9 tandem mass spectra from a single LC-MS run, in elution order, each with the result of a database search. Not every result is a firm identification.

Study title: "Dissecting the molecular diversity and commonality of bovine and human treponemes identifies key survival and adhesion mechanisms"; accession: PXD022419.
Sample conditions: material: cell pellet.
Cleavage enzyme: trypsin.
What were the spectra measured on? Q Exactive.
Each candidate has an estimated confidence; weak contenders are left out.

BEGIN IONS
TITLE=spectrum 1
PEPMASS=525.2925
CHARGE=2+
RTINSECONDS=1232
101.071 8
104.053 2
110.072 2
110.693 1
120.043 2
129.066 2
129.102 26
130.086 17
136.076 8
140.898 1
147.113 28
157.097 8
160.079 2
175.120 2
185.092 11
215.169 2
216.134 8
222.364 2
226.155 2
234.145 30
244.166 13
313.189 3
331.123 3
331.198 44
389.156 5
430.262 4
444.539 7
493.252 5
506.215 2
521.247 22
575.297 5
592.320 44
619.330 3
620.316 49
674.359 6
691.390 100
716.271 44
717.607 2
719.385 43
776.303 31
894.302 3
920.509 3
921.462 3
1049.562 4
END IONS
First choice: RSGGYVVPSK (confidence 0.99)
Precursor mass error: +3.7 ppm; Bonds covered: 5 of 9
Ion assignments: y1 (147.113), y2 (234.145), y3 (331.198), y4 (430.262), b5 (521.247), b6 (620.316), b7 (719.385), y1-H2O (129.102), y1-NH3 (130.086), y2-H2O (216.134), y3-H2O (313.189), a5 (493.252), a6 (592.320), a7 (691.390), internal-PS-CO (157.097), internal-PS (185.092), imm(Y) (136.076)

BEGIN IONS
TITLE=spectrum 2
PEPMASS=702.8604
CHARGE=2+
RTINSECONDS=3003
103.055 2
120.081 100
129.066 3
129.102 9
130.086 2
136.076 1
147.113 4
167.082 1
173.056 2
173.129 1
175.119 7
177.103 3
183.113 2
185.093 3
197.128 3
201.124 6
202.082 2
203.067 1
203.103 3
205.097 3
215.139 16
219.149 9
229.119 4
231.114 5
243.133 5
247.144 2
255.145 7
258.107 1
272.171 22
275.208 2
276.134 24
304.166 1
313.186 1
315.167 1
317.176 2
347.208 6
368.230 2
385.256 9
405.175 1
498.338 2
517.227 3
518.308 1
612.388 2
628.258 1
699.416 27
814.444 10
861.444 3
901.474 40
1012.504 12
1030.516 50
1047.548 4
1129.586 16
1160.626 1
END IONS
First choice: AGFVESDSNILPR (confidence 0.99)
Precursor mass error: +1.2 ppm; Bonds covered: 11 of 12
Ion assignments: y1 (175.119), y2 (272.171), y3 (385.256), y4 (498.338), y5 (612.388), y6 (699.416), y7 (814.444), y8 (901.474), y9 (1030.516), y10 (1129.586), b2 (129.066), b3 (276.134), y2-NH3 (255.145), y3-NH3 (368.230), y9-H2O (1012.504), internal-GF-CO (177.103), internal-VE-CO (201.124), internal-SN (202.082), internal-SD (203.067), internal-GF (205.097), internal-FV-CO (219.149), internal-VE (229.119), internal-FV (247.144), internal-GFV (304.166), internal-SNI (315.167), imm(F) (120.081)
Further peaks fit a co-eluting peptide: EILSVDVEGWKK [z=2] - y1 (147.113), b2 (243.133), y2 (275.208), y4 (518.308), y7 (861.444), y9 (1047.548), y10 (1160.626)

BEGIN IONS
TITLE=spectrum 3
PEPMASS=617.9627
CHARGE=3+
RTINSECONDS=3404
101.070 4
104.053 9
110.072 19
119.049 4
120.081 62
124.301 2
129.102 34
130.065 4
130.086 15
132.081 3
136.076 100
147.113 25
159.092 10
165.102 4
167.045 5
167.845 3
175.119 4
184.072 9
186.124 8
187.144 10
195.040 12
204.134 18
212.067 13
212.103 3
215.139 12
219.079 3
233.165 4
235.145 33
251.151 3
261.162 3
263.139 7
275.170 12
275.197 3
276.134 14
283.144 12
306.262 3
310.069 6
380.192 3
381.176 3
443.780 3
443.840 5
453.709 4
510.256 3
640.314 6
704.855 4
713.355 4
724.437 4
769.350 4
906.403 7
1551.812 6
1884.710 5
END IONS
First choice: NNDTIFQLHEFSMAGK (confidence 0.90)
Precursor mass error: +2.2 ppm; Bonds covered: 7 of 15
Ion assignments: y1 (147.113), y2 (204.134), y3 (275.170), y6 (640.314), y7 (769.350), y8 (906.403), y8^2+ (453.709), y9^2+ (510.256), y1-H2O (129.102), y1-NH3 (130.086), y2-H2O (186.124), b2-NH3 (212.067), internal-LHE (380.192), imm(Q) (101.070), imm(M) (104.053), imm(H) (110.072), imm(F) (120.081)

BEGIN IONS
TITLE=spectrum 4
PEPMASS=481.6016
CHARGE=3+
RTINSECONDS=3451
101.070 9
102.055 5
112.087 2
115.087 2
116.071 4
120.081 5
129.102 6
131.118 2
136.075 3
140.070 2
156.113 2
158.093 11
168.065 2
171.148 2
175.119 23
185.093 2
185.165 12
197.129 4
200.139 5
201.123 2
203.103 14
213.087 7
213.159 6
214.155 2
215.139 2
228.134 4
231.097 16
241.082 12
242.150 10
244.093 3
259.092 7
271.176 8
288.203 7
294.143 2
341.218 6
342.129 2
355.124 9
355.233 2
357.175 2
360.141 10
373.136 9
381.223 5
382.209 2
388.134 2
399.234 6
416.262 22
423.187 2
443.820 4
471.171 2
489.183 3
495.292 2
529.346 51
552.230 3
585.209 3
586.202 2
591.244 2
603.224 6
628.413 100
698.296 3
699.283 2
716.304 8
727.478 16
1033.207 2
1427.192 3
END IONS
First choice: TEEENLVVLQLR (confidence 0.99)
Precursor mass error: +3.7 ppm; Bonds covered: 10 of 11
Ion assignments: y1 (175.119), y2 (288.203), y3 (416.262), y4 (529.346), y5 (628.413), y6 (727.478), b2 (231.097), b3 (360.141), b4 (489.183), b5 (603.224), b6 (716.304), y1-NH3 (158.093), y2-NH3 (271.176), y3-NH3 (399.234), b2-H2O (213.087), b3-H2O (342.129), b4-H2O (471.171), b5-H2O (585.209), b5-NH3 (586.202), b6-H2O (698.296), b6-NH3 (699.283), a2 (203.103), internal-LV-CO (185.165), internal-NL-CO (200.139), internal-LV (213.159), internal-LQ-CO (214.155), internal-NL (228.134), internal-EE-H2O (241.082), internal-LQ (242.150), internal-EN (244.093), internal-EE (259.092), internal-VLQ (341.218), internal-EEN-H2O (355.124), internal-LQL (355.233), internal-ENL (357.175), internal-EEN (373.136), internal-EEE (388.134), imm(Q) (101.070), imm(E) (102.055), imm(R-NH3) (112.087)

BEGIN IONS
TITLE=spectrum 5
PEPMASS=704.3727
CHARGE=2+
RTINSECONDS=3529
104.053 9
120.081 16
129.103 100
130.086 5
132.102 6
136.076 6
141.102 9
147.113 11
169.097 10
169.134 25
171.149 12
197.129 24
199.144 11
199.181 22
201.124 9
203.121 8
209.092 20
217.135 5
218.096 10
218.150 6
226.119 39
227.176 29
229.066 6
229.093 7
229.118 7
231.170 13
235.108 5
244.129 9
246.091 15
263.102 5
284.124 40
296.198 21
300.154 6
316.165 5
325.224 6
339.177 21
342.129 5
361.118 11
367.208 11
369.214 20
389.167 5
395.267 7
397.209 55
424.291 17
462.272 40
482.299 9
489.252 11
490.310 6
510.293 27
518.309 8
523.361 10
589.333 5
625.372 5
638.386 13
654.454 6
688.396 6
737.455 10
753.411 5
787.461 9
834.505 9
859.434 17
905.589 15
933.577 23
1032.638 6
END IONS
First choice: NMDFIVVNNITK (confidence 0.90)
Precursor mass error: +5.7 ppm; Bonds covered: 6 of 11
Ion assignments: y1 (147.113), y5 (589.333), y6 (688.396), y7 (787.461), b2 (246.091), b3 (361.118), y1-H2O (129.103), y1-NH3 (130.086), b2-NH3 (229.066), a2 (218.096), imm(M) (104.053), imm(F) (120.081)

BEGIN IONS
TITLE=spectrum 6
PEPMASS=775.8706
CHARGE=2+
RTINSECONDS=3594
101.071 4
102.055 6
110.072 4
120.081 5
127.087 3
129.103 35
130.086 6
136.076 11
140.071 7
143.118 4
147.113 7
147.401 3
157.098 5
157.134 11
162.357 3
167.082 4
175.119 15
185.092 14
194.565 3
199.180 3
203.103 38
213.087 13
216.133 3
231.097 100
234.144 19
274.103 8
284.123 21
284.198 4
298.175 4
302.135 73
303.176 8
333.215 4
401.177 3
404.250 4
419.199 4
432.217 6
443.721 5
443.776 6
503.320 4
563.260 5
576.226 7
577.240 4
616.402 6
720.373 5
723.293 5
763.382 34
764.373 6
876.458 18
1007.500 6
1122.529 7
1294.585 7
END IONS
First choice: GVTGDNMLSLMEQR (confidence 0.90) or GVTGDNMISLMEQR (confidence 0.10)
The sequence fits with Ile and with Leu.
Precursor mass error: +2.4 ppm; Bonds covered: 8 of 13
Ion assignments, taking the likeliest candidate: y1 (175.119), y2 (303.176), y3 (432.217), y4 (563.260), y6 (763.382), y7 (876.458), y8 (1007.500), b2 (157.098), a2 (129.103), internal-TGD (274.103), imm(Q) (101.071), imm(E) (102.055)
Further peaks fit a co-eluting peptide: TEAIPDAYEFKDNTIIVAVSK [z=3] - y1 (147.113), b2 (231.097), y2 (234.144), b3 (302.135), y3 (333.215), y4 (404.250), y5 (503.320), y6 (616.402)

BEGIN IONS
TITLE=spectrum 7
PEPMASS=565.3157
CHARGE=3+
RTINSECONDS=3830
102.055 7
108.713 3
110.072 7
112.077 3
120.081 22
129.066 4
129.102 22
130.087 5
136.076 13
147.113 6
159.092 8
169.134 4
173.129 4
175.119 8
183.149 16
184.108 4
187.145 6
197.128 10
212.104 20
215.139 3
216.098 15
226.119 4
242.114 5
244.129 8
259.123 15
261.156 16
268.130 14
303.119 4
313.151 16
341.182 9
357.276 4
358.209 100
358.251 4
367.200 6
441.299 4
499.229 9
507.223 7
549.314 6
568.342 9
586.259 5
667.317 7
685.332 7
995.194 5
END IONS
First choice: VPSGAWSLITNPIPNK (confidence 0.90)
Precursor mass error: +3.2 ppm; Bonds covered: 7 of 15
Ion assignments: y1 (147.113), y2 (261.156), y3 (358.209), y5 (568.342), b2 (197.128), b4 (341.182), b7 (685.332), y1-H2O (129.102), y1-NH3 (130.087), y2-NH3 (244.129), b7-H2O (667.317), a2 (169.134), internal-GA (129.066), internal-NP-CO (184.108), internal-IT-CO (187.145), internal-NP (212.104), internal-IT (215.139), internal-TN (216.098), internal-PSG (242.114), internal-TNP (313.151), internal-PSGAW (499.229), internal-PSGAWS (586.259), imm(W) (159.092)

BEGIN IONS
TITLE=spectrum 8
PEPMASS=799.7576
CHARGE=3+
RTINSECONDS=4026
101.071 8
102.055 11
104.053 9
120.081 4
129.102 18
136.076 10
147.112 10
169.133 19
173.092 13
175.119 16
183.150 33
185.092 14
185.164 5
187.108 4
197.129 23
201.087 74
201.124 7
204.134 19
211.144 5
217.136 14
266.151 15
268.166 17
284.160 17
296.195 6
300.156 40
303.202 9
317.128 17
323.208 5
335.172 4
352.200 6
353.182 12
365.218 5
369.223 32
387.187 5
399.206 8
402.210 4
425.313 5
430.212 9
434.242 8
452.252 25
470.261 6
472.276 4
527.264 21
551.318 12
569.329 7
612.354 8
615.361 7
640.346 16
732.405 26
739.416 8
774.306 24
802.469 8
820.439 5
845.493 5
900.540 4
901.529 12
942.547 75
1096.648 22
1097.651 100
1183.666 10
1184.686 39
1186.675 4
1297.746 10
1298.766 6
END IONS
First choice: VPSVSVPSGMTENGLPIGMQIVGK (confidence 0.90)
Precursor mass error: +2.8 ppm; Bonds covered: 10 of 23
Ion assignments: y1 (147.112), y2 (204.134), y3 (303.202), y7 (732.405), y8 (845.493), y9 (942.547), b2 (197.129), b3 (284.160), b5 (470.261), b6 (569.329), y1-H2O (129.102), y2-NH3 (187.108), b3-H2O (266.151), b4-H2O (365.218), b5-H2O (452.252), b6-H2O (551.318), a2 (169.133), internal-GLP (268.166), internal-GMQ (317.128), internal-PIGM (399.206), internal-IGMQ (430.212), internal-PIGMQ (527.264), internal-PIGMQI (640.346), imm(Q) (101.071), imm(E) (102.055), imm(M) (104.053)

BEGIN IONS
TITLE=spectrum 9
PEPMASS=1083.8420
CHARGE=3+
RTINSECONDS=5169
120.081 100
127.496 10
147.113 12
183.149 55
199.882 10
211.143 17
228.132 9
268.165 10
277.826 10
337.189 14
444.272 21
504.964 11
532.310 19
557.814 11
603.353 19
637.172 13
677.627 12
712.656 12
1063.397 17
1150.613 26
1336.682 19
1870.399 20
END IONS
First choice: FDMHM(+15.99)QDAAFMAPLGSFSVFTDALAAGGSIK (confidence 0.30) or FDM(+15.99)HMQDAAFMAPLGSFSVFTDALAAGGSIK (confidence 0.30)
The peaks do not settle the modification site.
Ion assignments, taking the likeliest candidate: y1 (147.113), y6 (532.310), y7 (603.353), y12 (1150.613), b9 (1063.397), internal-PL-CO (183.149), internal-PL (211.143), internal-PLG (268.165), imm(F) (120.081)